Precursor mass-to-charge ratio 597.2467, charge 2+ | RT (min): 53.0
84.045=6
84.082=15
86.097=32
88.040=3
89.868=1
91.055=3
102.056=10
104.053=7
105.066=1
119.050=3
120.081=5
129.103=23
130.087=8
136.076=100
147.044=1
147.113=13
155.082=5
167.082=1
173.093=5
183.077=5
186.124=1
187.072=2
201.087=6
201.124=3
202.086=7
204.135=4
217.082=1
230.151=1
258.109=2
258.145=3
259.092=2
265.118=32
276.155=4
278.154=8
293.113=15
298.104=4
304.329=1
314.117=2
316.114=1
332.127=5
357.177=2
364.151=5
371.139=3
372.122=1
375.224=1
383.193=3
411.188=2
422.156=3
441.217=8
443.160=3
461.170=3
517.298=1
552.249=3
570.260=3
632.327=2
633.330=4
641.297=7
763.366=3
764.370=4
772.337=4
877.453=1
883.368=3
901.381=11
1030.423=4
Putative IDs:
1) YEEMAEYMK, probability 99%
Modified residues: none | Monoisotopic mass: 1192.4780 Da | Intensity explained: 68% | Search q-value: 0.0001 | Neutral mass: 1192.479 Da
Assignments:
- 84.045: immonium E-H2O
- 84.082: immonium K-NH3
- 102.056: immonium E
- 104.053: immonium M
- 129.103: y1-H2O
- 130.087: y1-NH3
- 136.076: immonium Y
- 147.113: y1
- 259.092: internal EE
- 265.118: a2
- 278.154: y2
- 293.113: b2
- 314.117: internal EMA-H2O
- 332.127: internal EMA
- 364.151: internal AEY
- 422.156: b3
- 441.217: y3
- 461.170: internal EEMA
- 552.249: y4-H2O
- 570.260: y4
- 641.297: y5
- 772.337: y6
- 883.368: y7-H2O
- 901.381: y7
- 1030.423: y8
Probably co-isolated: EADLMDAAVEK/2 at m/z 596.28, with b2 201.087, y2 276.155, b3 316.114, y3 375.224, y5 517.298, y6 632.327, y7 763.366

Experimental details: Peptides were generated by digestion with trypsin. Run on Q Exactive.